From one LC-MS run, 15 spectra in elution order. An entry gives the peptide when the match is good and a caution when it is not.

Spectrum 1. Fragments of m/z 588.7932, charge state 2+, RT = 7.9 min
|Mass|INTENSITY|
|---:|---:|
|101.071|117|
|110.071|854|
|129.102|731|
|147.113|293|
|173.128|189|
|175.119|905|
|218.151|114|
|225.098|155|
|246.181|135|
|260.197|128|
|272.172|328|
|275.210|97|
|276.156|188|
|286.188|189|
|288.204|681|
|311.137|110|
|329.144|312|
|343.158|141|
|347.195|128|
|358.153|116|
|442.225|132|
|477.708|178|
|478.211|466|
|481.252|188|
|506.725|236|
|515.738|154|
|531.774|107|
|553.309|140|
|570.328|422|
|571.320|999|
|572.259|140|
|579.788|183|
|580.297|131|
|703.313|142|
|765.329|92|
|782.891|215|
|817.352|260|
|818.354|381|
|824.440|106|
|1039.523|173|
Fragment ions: 147.113 -> y1, 275.210 -> y2, 1039.523 -> y8, 225.098 -> b2, 765.329 -> b6, 515.738 -> b8^2+, 129.102 -> y1-H2O, 506.725 -> b8-H2O^2+, 579.788 -> precursor-H2O^2+, 110.071 -> H immonium
Ranking:
- HSVDYYHKK: 0.99
Formula: C54H77N15O15
Matched intensity: 28%
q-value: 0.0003

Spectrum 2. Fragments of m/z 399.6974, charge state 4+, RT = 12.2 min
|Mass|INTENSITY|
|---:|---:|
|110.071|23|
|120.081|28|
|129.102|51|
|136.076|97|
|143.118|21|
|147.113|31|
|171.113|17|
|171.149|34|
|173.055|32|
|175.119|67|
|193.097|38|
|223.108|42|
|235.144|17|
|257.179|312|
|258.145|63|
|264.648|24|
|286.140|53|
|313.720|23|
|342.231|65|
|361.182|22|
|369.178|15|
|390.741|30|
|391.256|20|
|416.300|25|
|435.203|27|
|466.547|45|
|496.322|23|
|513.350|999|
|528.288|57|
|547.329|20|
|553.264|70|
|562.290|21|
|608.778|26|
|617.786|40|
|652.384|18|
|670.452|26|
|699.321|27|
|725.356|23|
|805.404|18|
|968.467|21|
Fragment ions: 175.119 -> y1, 435.203 -> y3, 805.404 -> y6, 968.467 -> y7, 553.264 -> y8^2+, 369.178 -> y8^3+, 617.786 -> y9^2+, 699.321 -> y10^2+, 466.547 -> y10^3+, 608.778 -> y9-H2O^2+, 171.149 -> a2, 110.071 -> H immonium, 136.076 -> Y immonium
Ranking:
- VVYEHYQNKMER: 0.99
Formula: C70H106N20O21S
Matched intensity: 20%
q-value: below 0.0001

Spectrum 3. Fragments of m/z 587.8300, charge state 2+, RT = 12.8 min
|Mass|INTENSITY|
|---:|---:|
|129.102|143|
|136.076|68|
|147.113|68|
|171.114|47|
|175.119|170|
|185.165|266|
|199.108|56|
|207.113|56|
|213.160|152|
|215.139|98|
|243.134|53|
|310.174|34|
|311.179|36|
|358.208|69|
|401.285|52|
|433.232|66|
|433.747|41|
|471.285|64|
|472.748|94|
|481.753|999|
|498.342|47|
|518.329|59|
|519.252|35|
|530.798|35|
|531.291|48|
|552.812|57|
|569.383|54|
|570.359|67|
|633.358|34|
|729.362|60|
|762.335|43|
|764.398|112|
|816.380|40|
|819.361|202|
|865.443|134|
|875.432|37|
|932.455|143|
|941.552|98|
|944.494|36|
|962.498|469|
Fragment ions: 147.113 -> y1, 518.329 -> y5, 633.358 -> y6, 764.398 -> y7, 865.443 -> y8, 962.498 -> y9, 481.753 -> y9^2+, 531.291 -> y10^2+, 213.160 -> b2, 129.102 -> y1-H2O, 944.494 -> y9-H2O, 472.748 -> y9-H2O^2+, 185.165 -> a2, 171.114 -> PT-CO internal, 199.108 -> PT internal
Ranking:
- IVPTMDKGVSK: 0.99
Formula: C51H91N13O16S
Matched intensity: 61%
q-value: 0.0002

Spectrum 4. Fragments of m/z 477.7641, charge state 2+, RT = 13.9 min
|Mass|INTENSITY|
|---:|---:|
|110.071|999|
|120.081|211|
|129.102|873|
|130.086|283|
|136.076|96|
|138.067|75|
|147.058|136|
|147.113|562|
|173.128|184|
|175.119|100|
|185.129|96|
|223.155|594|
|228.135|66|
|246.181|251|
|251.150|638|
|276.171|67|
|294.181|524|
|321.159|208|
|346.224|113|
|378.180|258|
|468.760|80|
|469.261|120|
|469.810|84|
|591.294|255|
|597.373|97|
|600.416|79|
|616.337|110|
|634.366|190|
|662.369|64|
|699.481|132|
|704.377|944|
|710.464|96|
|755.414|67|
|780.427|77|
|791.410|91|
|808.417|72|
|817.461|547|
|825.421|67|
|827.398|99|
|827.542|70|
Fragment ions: 147.113 -> y1, 321.159 -> y2, 378.180 -> y3, 591.294 -> y5, 704.377 -> y6, 817.461 -> y7, 251.150 -> b2, 634.366 -> b6, 808.417 -> b7, 129.102 -> y1-H2O, 130.086 -> y1-NH3, 346.224 -> b3-H2O, 223.155 -> a2, 468.760 -> precursor-H2O^2+, 228.135 -> LN internal, 110.071 -> H immonium
Ranking:
- HLLNVGC[+71.0371]K: 0.90

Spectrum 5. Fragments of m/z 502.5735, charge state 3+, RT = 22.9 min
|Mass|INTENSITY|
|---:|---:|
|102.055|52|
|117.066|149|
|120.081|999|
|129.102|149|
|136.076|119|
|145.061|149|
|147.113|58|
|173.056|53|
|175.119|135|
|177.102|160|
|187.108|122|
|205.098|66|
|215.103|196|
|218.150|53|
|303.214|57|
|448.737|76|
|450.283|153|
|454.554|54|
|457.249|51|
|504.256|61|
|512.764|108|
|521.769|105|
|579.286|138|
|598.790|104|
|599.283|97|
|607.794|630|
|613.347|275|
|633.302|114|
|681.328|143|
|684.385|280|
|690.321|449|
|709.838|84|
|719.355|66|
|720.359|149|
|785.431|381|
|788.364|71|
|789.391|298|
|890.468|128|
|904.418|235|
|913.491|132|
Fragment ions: 175.119 -> y1, 303.214 -> y2, 450.283 -> y3, 613.347 -> y4, 684.385 -> y5, 785.431 -> y6, 913.491 -> y7, 457.249 -> y7^2+, 521.769 -> y8^2+, 579.286 -> y9^2+, 607.794 -> y10^2+, 681.328 -> y11^2+, 454.554 -> y11^3+, 709.838 -> y12^2+, 145.061 -> b2, 448.737 -> y7-NH3^2+, 512.764 -> y8-H2O^2+, 598.790 -> y10-H2O^2+, 599.283 -> y10-NH3^2+, 117.066 -> a2, 173.056 -> GD internal, 177.102 -> GF-CO internal, 205.098 -> GF internal, 102.055 -> E immonium, 120.081 -> F immonium, 136.076 -> Y immonium
Ranking:
- SGFGDEQTAYFKR: 0.99
Formula: C67H96N18O22
Matched intensity: 69%
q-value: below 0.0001

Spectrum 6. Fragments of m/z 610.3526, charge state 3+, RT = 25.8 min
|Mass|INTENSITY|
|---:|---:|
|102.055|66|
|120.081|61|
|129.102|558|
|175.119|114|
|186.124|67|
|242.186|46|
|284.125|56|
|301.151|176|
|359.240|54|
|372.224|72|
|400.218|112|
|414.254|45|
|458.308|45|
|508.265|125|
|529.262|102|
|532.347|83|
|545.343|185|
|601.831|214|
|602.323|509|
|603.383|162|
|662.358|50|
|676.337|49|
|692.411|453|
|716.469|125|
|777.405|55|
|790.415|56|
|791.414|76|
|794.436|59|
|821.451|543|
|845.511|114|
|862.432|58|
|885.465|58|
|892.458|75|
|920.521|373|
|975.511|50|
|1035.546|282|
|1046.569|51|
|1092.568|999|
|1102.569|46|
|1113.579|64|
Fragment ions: 532.347 -> y5, 603.383 -> y6, 716.469 -> y7, 845.511 -> y8, 794.436 -> y15^2+, 242.186 -> b2, 885.465 -> b8, 1113.579 -> b10, 129.102 -> y1-H2O, 414.254 -> y8-H2O^2+, 102.055 -> E immonium
Ranking:
- LKNLEGETVELASLKGK: 0.90
Formula: C80H141N21O27
Matched intensity: 21%
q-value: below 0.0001
Another precursor seems to contribute: KGDVEFSVLAR (2+, m/z 610.84): 175.119 -> y1, 186.124 -> b2, 301.151 -> b3, 359.240 -> y3, 400.218 -> b4, 458.308 -> y4, 529.262 -> b5, 545.343 -> y5, 692.411 -> y6, 821.451 -> y7, 862.432 -> b8, 920.521 -> y8, 975.511 -> b9, 1035.546 -> y9, 1092.568 -> y10

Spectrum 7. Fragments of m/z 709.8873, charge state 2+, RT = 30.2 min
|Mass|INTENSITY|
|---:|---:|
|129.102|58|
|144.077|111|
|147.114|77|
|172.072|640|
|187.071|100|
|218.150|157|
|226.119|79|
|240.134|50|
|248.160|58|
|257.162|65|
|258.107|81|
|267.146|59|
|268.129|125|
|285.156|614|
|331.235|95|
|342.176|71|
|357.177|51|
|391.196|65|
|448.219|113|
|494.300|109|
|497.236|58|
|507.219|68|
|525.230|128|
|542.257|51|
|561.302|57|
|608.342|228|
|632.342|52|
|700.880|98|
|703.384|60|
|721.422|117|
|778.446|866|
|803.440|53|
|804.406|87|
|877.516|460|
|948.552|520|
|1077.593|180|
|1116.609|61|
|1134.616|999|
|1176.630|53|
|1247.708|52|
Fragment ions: 147.114 -> y1, 218.150 -> y2, 331.235 -> y3, 494.300 -> y4, 608.342 -> y5, 721.422 -> y6, 778.446 -> y7, 877.516 -> y8, 948.552 -> y9, 1077.593 -> y10, 1134.616 -> y11, 1247.708 -> y12, 172.072 -> b2, 285.156 -> b3, 342.176 -> b4, 542.257 -> b6, 129.102 -> y1-H2O, 1116.609 -> y11-H2O, 267.146 -> b3-H2O, 268.129 -> b3-NH3, 525.230 -> b6-NH3, 144.077 -> a2, 257.162 -> a3, 700.880 -> precursor-H2O^2+, 187.071 -> GE internal, 258.107 -> GEA internal, 357.177 -> GLGE internal, 391.196 -> INY internal, 448.219 -> GINY internal
Ranking:
- NGLGEAVGINYIAK: 0.99
Formula: C63H103N17O20
Matched intensity: 90%
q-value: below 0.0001

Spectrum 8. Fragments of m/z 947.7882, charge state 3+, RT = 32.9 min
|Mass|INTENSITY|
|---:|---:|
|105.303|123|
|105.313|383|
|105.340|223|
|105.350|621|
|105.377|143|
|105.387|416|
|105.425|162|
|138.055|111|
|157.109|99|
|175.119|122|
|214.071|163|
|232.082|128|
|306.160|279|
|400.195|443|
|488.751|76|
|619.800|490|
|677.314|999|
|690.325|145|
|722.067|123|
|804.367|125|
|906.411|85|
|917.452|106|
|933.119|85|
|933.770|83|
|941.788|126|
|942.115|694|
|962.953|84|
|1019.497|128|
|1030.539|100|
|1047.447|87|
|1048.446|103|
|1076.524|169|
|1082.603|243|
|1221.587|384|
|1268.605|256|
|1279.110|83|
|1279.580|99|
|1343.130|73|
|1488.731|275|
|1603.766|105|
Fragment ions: 175.119 -> y1, 306.160 -> y2, 690.325 -> y6, 804.367 -> y7, 917.452 -> y8, 1030.539 -> y9, 1488.731 -> y13, 1603.766 -> y14, 1221.587 -> y21^2+, 1343.130 -> y23^2+, 400.195 -> b3, 488.751 -> b8^2+, 619.800 -> b10^2+, 677.314 -> b11^2+, 906.411 -> b15^2+, 962.953 -> b16^2+, 1019.497 -> b17^2+, 1076.524 -> b18^2+, 1268.605 -> b22^2+, 157.109 -> y1-H2O, 941.788 -> precursor-H2O^3+, 942.115 -> precursor-NH3^3+
Ranking:
- RQDGSYIRFDDNAC[+71.0371]VLLNPTGEMR: 0.90

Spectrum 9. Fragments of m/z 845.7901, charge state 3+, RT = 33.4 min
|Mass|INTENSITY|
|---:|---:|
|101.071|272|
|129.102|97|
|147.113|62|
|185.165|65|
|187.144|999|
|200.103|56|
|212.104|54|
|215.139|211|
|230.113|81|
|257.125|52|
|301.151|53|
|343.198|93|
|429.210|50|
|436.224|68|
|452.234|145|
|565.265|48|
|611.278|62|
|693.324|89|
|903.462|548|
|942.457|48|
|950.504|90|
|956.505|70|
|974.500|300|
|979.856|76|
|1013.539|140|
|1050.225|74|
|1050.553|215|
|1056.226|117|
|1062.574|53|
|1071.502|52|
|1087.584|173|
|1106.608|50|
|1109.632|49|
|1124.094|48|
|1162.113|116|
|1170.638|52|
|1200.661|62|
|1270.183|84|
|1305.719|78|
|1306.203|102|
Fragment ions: 147.113 -> y1, 942.457 -> y8, 1071.502 -> y9, 1109.632 -> b11, 129.102 -> y1-H2O, 185.165 -> a2
Ranking:
- IVGIIDRDGGIINKEGFSFEEVK: 0.60
Another precursor seems to contribute: TIQTAQQAAQQELQKKQQELLAPIQESAMK (4+, m/z 845.96): 215.139 -> b2, 343.198 -> b3, 436.224 -> y4, 565.265 -> y5, 693.324 -> y6, 903.462 -> y8, 974.500 -> y9, 1087.584 -> y10, 1200.661 -> y11

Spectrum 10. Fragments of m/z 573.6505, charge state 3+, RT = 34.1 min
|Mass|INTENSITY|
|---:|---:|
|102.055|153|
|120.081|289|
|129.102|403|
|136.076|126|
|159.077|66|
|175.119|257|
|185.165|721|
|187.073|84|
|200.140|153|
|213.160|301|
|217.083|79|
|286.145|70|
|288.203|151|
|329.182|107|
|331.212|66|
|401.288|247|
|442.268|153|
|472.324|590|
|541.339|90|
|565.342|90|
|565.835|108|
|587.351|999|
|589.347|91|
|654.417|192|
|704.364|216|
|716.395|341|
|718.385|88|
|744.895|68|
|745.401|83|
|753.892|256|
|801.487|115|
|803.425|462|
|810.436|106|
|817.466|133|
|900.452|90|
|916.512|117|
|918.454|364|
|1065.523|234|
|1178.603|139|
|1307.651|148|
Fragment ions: 175.119 -> y1, 288.203 -> y2, 401.288 -> y3, 472.324 -> y4, 587.351 -> y5, 716.395 -> y6, 803.425 -> y7, 918.454 -> y8, 1065.523 -> y9, 1178.603 -> y10, 1307.651 -> y11, 753.892 -> y13^2+, 810.436 -> y14^2+, 213.160 -> b2, 541.339 -> b5, 654.417 -> b6, 801.487 -> b7, 916.512 -> b8, 744.895 -> y13-H2O^2+, 185.165 -> a2, 159.077 -> DA-CO internal, 187.073 -> DA internal, 200.140 -> AK internal, 217.083 -> SE internal, 329.182 -> AKE internal, 442.268 -> LAKE internal, 102.055 -> E immonium, 120.081 -> F immonium, 745.401 -> y13-H2O^2+ 13C
Ranking:
- VLAKELFDSEDALIR: 0.99
Formula: C77H127N19O25
Matched intensity: 83%
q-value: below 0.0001

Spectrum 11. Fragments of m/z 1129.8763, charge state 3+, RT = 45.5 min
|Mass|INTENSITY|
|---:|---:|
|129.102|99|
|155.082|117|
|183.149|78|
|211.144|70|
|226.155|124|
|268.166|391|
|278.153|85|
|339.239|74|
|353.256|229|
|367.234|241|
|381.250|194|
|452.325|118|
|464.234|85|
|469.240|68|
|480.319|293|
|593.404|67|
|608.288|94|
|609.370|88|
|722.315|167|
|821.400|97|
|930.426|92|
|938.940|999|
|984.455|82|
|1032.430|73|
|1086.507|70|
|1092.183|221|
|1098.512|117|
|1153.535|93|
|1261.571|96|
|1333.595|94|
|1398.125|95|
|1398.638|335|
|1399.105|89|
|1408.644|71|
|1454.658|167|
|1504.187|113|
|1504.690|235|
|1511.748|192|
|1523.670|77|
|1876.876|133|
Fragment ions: 278.153 -> y2, 464.234 -> y3, 608.288 -> y5, 821.400 -> y7, 984.455 -> y8, 1098.512 -> y9, 1261.571 -> y10, 1408.644 -> y11, 1523.670 -> y12, 1876.876 -> y15, 938.940 -> y15^2+, 1153.535 -> y19^2+, 1333.595 -> y22^2+, 1398.125 -> y23^2+, 1454.658 -> y24^2+, 1504.187 -> y25^2+, 1092.183 -> y28^3+, 211.144 -> b2, 268.166 -> b3, 381.250 -> b4, 480.319 -> b5, 593.404 -> b6, 1511.748 -> b14, 129.102 -> y1-H2O, 930.426 -> y15-NH3^2+, 183.149 -> a2, 353.256 -> a4, 452.325 -> a5, 155.082 -> PG internal, 226.155 -> PK internal, 367.234 -> PGIV internal, 469.240 -> DPKQ internal, 1504.690 -> y25^2+ 13C
Ranking:
- IPGIVLENMDTNVDPKQDFYNYVNGSWMK: 0.99
Formula: C152H227N37O47S2
Matched intensity: 86%
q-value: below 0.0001

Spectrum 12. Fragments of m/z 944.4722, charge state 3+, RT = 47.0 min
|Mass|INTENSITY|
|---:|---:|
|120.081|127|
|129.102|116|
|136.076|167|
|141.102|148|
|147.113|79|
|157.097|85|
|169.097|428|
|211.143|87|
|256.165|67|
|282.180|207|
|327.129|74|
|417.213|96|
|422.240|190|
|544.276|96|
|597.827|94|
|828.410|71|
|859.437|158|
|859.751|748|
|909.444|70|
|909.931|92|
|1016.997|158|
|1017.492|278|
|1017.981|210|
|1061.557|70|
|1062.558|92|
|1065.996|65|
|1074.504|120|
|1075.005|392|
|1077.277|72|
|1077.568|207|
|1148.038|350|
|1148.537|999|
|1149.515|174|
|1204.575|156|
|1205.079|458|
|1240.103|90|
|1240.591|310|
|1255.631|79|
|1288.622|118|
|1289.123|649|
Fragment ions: 147.113 -> y1, 422.240 -> y4, 909.444 -> y15^2+, 1016.997 -> y17^2+, 1074.504 -> y18^2+, 1148.038 -> y19^2+, 1204.575 -> y20^2+, 1240.103 -> y21^2+, 1288.622 -> y22^2+, 157.097 -> b2, 256.165 -> b3, 1065.996 -> y18-NH3^2+, 129.102 -> a2, 282.180 -> PAI internal, 544.276 -> PAIFD internal, 120.081 -> F immonium, 136.076 -> Y immonium, 1017.492 -> y17^2+ 13C
Ranking:
- VGVPAIFDSQYYAELRELNEDFGAK: 0.90
Formula: C129H191N31O41
Matched intensity: 31%
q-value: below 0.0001

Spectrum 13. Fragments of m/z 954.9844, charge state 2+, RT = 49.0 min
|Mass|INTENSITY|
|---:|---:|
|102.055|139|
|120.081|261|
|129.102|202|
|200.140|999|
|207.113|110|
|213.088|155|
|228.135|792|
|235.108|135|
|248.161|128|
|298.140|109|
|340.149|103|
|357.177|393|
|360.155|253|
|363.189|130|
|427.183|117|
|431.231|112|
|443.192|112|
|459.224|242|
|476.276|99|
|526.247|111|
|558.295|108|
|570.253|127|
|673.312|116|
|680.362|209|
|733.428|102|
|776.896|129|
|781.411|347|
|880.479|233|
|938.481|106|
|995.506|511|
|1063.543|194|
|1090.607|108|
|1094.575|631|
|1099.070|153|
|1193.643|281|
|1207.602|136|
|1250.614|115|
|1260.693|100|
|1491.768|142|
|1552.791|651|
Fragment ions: 248.161 -> y2, 363.189 -> y3, 476.276 -> y4, 680.362 -> y6, 781.411 -> y7, 880.479 -> y8, 995.506 -> y9, 1094.575 -> y10, 1193.643 -> y11, 1552.791 -> y14, 776.896 -> y14^2+, 228.135 -> b2, 357.177 -> b3, 129.102 -> y1-H2O, 340.149 -> b3-NH3, 200.140 -> a2, 213.088 -> PD internal, 360.155 -> PDF internal, 459.224 -> PDFV internal, 558.295 -> PDFVV internal, 102.055 -> E immonium, 120.081 -> F immonium
Ranking:
- NIEPDFVVDVTGFIDTK: 0.99
Formula: C87H133N19O29
Matched intensity: 76%
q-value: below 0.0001

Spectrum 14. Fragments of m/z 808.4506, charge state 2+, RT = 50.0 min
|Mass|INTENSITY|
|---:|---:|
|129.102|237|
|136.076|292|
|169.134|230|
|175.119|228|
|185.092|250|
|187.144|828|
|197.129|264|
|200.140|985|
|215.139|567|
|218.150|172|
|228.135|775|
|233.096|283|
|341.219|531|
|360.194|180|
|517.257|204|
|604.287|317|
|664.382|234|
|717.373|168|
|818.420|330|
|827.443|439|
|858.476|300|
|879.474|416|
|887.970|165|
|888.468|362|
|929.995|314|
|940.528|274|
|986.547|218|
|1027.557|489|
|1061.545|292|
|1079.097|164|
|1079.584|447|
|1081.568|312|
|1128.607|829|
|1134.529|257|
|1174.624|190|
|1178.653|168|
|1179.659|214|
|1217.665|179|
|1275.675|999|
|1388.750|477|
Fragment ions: 175.119 -> y1, 664.382 -> y5, 827.443 -> y6, 940.528 -> y7, 1027.557 -> y8, 1128.607 -> y9, 1275.675 -> y10, 1388.750 -> y11, 228.135 -> b2, 341.219 -> b3, 200.140 -> a2, 136.076 -> Y immonium
Ranking:
- NLLFTSLYYNVLR: 0.99
Formula: C77H118N18O20
Matched intensity: 45%
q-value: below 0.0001

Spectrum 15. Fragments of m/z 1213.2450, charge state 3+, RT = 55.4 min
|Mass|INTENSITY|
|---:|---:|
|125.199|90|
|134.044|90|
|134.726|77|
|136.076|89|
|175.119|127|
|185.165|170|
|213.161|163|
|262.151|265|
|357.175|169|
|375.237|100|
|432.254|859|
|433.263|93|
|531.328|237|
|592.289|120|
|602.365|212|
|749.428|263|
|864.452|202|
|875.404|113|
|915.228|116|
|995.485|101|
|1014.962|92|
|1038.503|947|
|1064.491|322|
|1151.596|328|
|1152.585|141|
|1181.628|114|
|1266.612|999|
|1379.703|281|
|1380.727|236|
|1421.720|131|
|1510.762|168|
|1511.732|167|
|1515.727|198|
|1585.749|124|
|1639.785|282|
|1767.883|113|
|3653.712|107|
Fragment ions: 175.119 -> y1, 262.151 -> y2, 375.237 -> y3, 432.254 -> y4, 531.328 -> y5, 602.365 -> y6, 749.428 -> y7, 864.452 -> y8, 1038.503 -> y9, 1151.596 -> y10, 1266.612 -> y11, 1379.703 -> y12, 1510.762 -> y13, 1639.785 -> y14, 213.161 -> b2, 592.289 -> b5, 995.485 -> b9, 1585.749 -> b14, 1064.491 -> b19^2+, 875.404 -> y15-H2O^2+, 185.165 -> a2, 357.175 -> EVQ internal, 136.076 -> Y immonium
Ranking:
- LVSYEMGKSYQEGLGEVQEMIDIC[+71.0371]DFAVGLSR: 0.90

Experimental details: Species in the dataset: Cellulophaga lytica and Pseudosulfitobacter pseudonitzschiae. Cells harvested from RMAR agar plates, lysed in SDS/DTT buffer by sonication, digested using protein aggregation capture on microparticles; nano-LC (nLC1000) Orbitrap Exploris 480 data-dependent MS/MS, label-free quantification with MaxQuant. Recorded for this sample: material: cells from agar colonies; medium: RMAR agar (1.2% agar). Protein cleavage by trypsin. Peptides were fragmented with HCD and the spectra were recorded on Orbitrap Exploris 480.